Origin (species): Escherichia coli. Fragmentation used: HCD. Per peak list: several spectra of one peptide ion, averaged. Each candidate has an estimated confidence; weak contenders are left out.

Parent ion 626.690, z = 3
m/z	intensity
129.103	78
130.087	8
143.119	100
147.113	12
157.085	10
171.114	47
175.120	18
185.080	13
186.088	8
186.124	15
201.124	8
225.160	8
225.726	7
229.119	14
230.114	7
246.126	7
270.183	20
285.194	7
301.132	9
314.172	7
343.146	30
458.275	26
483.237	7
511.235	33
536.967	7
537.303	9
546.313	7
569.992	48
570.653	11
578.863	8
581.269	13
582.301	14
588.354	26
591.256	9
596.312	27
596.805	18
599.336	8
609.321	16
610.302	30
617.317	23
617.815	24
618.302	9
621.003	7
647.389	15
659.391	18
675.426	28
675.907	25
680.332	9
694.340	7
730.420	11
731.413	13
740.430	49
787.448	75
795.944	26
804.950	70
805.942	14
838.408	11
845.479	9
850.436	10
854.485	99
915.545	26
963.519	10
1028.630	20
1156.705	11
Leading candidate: GIVEEGHKIKGAAGSVGLR (99%)
Theoretical neutral mass: 1877.0483 Da | Intensity explained: 61% | Species: Escherichia coli
Annotation: a2 = 143.12, y17^2 = 854.49, y9 = 787.45, y16^2 = 804.95, y15^2 = 740.43, y17^3 = 569.99, b2 = 171.11, y10^2 = 458.28, y10 = 915.55, b17^2 = 795.94, y6 = 588.35, y14^2 = 675.91, y11 = 1028.63, b3 = 270.18, y1 = 175.12, y7 = 659.39, internal-KG = 186.12, y13^2 = 647.39, internal-VE = 229.12, y15-H2O^2 = 731.41, y12 = 1156.71, y8 = 730.42, b8 = 850.44, b9 = 963.52, b10-H2O^2 = 537.30, y17-H2O^2 = 845.48, internal-VE-CO = 201.12, y12^2 = 578.86, b10^2 = 546.31, y16^3 = 536.97